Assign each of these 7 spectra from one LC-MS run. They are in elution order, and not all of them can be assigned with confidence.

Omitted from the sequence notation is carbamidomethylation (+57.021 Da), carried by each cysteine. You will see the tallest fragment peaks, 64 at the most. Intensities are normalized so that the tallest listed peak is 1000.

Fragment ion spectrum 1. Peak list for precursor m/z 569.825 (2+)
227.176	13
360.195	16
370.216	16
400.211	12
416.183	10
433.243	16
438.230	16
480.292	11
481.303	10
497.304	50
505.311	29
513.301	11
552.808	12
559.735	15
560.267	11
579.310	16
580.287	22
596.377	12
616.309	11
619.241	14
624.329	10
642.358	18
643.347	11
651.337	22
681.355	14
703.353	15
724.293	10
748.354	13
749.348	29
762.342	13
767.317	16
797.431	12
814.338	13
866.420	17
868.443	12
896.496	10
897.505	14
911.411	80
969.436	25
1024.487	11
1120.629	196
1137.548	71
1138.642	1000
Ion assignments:
438.230  b9-H2O^2
497.304  y5
505.311  y10^2
596.377  y6
624.329  b6-H2O
642.358  b6
1138.642  p
Proposed peptide: ELGDKVPGPVK (prob. 35%)

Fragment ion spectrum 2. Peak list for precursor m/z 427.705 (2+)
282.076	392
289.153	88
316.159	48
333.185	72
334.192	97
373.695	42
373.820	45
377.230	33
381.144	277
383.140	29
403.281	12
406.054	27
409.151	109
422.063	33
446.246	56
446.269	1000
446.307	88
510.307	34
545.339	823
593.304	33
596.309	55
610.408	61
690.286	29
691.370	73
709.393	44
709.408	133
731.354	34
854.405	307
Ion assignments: none made
Proposed peptide: no confident match

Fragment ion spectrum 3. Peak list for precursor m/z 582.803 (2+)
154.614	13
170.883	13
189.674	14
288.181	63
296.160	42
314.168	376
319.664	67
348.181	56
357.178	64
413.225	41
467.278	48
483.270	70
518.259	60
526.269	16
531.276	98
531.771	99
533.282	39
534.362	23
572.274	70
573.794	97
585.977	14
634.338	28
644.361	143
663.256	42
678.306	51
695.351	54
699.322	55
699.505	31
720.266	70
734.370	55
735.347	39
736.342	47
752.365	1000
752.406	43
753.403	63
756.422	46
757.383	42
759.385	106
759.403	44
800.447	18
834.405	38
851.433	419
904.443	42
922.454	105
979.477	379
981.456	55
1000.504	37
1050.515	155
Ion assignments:
296.160  b3-H2O
314.168  b3
319.664  y5^2
348.181  y6^2
573.794  p-H2O^2
695.351  y6
699.322  b8
734.370  y7-H2O
735.347  y7-NH3
752.365  y7
834.405  y8-NH3
851.433  y8
Proposed peptide: (ac)-ASLVGGGDKYR (prob. 85%)
PTMs: acetylation on the N-terminus; Protein match: Pathogen-related protein-like (LOC107828189, A0A1S4DBY7); Location: 2-12

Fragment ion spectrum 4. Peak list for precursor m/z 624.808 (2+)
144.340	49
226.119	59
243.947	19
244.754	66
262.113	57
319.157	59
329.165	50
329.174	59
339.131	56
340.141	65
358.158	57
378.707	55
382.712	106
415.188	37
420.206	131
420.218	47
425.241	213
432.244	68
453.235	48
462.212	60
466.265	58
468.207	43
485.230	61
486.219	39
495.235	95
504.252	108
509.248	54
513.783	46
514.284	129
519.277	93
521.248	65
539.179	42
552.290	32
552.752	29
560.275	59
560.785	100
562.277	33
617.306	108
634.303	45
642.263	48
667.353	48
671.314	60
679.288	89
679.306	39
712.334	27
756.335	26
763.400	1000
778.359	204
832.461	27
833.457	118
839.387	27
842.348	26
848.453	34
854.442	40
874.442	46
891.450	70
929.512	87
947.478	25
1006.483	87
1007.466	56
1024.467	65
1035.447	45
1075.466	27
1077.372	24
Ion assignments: none made
Proposed peptide: unknown

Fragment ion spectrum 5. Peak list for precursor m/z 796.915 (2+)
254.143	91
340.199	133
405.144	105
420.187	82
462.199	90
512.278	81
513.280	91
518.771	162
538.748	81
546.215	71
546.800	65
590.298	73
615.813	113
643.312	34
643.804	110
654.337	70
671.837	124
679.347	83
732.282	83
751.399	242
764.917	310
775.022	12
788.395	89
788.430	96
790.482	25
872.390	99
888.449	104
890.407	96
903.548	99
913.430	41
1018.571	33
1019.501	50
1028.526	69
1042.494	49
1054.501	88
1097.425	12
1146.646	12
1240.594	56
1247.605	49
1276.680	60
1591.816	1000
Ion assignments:
764.917  p-CH4SO^2
788.395  p-NH3^2
790.482  y7
872.390  b8-H2O
890.407  b8
903.548  y8
1018.571  y9
1146.646  y10
Proposed peptide: GLM(ox)EQDLSKLDVTK (prob. 80%)

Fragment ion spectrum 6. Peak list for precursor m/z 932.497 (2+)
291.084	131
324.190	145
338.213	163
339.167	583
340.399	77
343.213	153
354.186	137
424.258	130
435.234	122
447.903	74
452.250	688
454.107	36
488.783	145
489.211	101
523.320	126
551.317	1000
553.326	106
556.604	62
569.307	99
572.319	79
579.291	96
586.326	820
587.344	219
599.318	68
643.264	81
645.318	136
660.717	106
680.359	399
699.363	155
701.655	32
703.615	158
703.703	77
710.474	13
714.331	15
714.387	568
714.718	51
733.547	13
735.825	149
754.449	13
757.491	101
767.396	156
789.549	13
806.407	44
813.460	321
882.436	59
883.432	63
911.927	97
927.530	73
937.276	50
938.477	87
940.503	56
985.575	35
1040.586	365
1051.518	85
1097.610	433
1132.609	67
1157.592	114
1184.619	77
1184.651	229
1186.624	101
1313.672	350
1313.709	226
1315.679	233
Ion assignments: none made
Proposed peptide: unknown

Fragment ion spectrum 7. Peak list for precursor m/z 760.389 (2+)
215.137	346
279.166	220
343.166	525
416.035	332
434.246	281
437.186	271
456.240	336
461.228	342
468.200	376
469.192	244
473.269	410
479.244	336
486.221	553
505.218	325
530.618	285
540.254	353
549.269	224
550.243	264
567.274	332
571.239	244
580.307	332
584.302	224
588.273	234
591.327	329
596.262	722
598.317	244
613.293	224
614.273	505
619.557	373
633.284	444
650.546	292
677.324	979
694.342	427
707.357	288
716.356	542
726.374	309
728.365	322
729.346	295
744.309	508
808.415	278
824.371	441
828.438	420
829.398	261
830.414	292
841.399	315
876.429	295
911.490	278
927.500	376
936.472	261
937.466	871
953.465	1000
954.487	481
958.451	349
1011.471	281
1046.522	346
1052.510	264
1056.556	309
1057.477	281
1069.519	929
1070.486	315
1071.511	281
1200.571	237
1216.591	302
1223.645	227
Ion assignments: none made
Proposed peptide: no reliable match

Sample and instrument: The sample was prepared from Nicotiana benthamiana. Sample conditions: material: leaf; treatment: TurboID-EYFP-p14 (bait); extract: streptavidin enrichment of biotinylated proteins; dose: 200 µM biotin; time: 40 h post-infiltration plus 6 h biotin; method: timsTOF Pro 2, DDA. Digestion protease: trypsin.